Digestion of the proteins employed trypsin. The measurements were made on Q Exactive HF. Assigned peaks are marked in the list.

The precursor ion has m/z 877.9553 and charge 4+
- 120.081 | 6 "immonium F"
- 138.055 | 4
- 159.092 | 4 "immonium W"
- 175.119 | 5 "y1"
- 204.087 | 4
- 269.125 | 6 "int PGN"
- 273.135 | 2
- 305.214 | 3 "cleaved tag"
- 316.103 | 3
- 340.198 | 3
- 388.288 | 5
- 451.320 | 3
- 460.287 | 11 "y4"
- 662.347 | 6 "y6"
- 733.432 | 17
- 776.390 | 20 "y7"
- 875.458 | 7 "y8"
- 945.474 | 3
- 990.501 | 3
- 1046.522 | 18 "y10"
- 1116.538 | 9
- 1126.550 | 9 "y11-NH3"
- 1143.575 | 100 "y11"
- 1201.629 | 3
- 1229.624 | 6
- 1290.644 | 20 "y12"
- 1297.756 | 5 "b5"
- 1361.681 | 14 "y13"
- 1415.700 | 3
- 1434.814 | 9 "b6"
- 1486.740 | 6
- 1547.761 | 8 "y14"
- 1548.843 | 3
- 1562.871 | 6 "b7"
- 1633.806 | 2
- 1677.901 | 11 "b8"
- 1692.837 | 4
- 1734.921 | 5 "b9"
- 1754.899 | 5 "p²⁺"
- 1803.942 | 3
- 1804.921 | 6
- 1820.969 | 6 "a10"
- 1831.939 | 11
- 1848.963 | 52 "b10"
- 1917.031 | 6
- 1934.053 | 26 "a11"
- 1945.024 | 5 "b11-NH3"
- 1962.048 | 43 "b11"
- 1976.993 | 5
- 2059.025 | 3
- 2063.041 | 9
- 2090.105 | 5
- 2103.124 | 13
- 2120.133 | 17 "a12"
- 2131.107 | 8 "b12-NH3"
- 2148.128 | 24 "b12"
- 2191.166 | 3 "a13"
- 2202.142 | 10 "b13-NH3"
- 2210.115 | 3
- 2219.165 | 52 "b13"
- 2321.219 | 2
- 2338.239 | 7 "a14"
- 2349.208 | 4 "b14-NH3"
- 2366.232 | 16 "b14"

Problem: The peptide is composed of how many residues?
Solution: Residue count: 25.

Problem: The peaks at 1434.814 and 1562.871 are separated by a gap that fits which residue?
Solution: The observed gap, 128.057, agrees with the residue mass of glutamine (Q), 128.059.

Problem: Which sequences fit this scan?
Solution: [+304.2071]-NWK[+304.2071]PYHQDGNIWAFPGNVNSDSVVR
Estimated probability: 0.99
Not ruled out: -

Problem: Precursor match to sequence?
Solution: That is an error of -0.3 ppm, since the calculated m/z is 877.9556.

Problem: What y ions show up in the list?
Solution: y1, y4, y6, y7, y8, y10, y11, y12, y13 and y14.

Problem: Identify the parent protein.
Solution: Contactin associated protein 2 (Cntnap2, A0A8I6GH02), residues 123 to 147.

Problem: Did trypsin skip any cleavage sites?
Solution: Count: 0.